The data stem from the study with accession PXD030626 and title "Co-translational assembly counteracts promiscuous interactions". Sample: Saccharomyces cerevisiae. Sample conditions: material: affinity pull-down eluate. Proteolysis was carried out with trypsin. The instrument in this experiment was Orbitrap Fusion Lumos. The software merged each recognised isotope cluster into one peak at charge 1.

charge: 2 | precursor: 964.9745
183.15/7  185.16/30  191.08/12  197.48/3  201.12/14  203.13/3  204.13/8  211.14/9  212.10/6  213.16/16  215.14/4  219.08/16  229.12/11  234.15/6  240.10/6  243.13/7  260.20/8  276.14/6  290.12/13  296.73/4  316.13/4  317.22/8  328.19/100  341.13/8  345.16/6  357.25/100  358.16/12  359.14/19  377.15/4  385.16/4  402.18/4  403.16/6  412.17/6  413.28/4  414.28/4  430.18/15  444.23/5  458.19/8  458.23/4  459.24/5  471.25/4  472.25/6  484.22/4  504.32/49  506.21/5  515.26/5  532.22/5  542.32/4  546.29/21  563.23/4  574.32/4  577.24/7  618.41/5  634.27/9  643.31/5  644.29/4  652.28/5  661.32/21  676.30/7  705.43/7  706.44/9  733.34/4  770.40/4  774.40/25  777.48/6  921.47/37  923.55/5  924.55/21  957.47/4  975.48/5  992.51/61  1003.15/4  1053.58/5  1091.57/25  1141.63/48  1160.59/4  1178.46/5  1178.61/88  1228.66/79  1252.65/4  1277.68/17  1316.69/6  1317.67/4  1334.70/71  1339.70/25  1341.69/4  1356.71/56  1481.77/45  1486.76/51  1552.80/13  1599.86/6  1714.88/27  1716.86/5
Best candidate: SMASAFGVSVAFLDNDLGK
Reliability: 99%
Modifications: none
Chemical formula: C85H133N21O28S
Calculated mass: 1927.9350 Da
Share of listed intensity explained: 40%
Source protein: 26S proteasome regulatory subunit RPN7 (RPN7, Q06103)
Location: 352-370
Species: Saccharomyces cerevisiae
Observed mass: 1927.934 Da
Order taken from the database: S1-M2, N15-D16, G18-K19
Fragment matches: 191.08 a(2) | 204.13 y(2) | 219.08 b(2) | 276.14 internal AFG | 290.12 b(3) | 317.22 y(3) | 359.14 b(4)-H2O | 377.15 b(4) | 430.18 b(5)-H2O | 458.19 internal LDND | 546.29 y(5) | 577.24 b(6)-H2O | 634.27 b(7)-H2O | 643.31 y(6)-H2O | 644.29 y(6)-NH3 | 652.28 b(7) | 661.32 y(6) | 733.34 b(8)-H2O | 774.40 y(7) | 921.47 y(8) | 975.48 y(9)-NH3 | 992.51 y(9) | 1091.57 y(10) | 1160.59 y(11)-H2O | 1178.61 y(11) | 1277.68 y(12) | 1316.69 y(13)-H2O | 1317.67 y(13)-NH3 | 1334.70 y(13) | 1481.77 y(14) | 1552.80 y(15)